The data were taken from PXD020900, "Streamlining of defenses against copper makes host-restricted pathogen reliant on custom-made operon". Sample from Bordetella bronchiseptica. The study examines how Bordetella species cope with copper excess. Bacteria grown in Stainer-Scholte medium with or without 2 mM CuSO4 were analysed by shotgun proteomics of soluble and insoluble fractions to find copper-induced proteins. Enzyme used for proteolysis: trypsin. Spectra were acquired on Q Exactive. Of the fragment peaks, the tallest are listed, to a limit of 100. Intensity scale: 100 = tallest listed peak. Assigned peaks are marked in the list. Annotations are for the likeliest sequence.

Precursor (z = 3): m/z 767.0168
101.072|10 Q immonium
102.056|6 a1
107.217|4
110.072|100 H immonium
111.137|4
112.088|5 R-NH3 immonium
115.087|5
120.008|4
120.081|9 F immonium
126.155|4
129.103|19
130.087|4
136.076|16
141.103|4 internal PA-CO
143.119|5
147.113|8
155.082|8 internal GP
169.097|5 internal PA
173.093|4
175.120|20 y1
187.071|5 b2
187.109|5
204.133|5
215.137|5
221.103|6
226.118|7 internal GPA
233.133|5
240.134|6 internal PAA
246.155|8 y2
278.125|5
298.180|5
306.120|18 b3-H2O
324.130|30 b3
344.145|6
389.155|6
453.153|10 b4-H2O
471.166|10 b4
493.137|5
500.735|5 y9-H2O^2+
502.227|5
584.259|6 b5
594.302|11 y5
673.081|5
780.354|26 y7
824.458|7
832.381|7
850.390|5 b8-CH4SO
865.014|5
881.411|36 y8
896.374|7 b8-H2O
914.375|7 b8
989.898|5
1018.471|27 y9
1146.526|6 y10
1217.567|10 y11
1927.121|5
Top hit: EGHM[+15.9949]LC[+57.0215]LGPAAQHTGEFNSAR
Confidence: 0.99
Modified residues: oxidation on M4 and carbamidomethylation on C6
Chemical formula: C95H147N31O32S2
Calculated monoisotopic mass: 2298.0270 Da
Mass error: +0.7 ppm
Explained intensity: 71%
Bond coverage: 13 of 20
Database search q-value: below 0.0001
Protein's organism: Bordetella bronchiseptica
Observed mass: 2298.029 Da